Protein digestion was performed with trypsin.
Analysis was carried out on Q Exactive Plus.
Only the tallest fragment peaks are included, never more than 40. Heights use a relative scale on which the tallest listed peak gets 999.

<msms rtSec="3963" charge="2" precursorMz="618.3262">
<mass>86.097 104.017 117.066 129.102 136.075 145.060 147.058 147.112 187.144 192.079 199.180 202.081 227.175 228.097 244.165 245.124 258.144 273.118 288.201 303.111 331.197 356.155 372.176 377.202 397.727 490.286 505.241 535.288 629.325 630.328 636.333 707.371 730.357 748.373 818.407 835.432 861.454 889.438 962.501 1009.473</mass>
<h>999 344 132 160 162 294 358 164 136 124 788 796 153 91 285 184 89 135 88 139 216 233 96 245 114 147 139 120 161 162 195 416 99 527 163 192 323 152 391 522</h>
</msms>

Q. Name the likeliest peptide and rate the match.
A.
1) LIC(pam)QATGFSPK, high, 90%

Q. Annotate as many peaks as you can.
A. 86.097: immonium L/I; 199.180: a2+; 1009.473: y9+; 707.371: y7+; 244.165: y2+; 331.197: y3+; 636.333: y6+; 835.432: y8+; 147.112: y1+; 818.407: y8-NH3+; 129.102: y1-H2O+; 227.175: b2+; 505.241: y9++; 303.111: C(pam)Q internal; 535.288: y5+

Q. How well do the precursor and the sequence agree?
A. -0.1 ppm, based on a calculated m/z of 618.3263.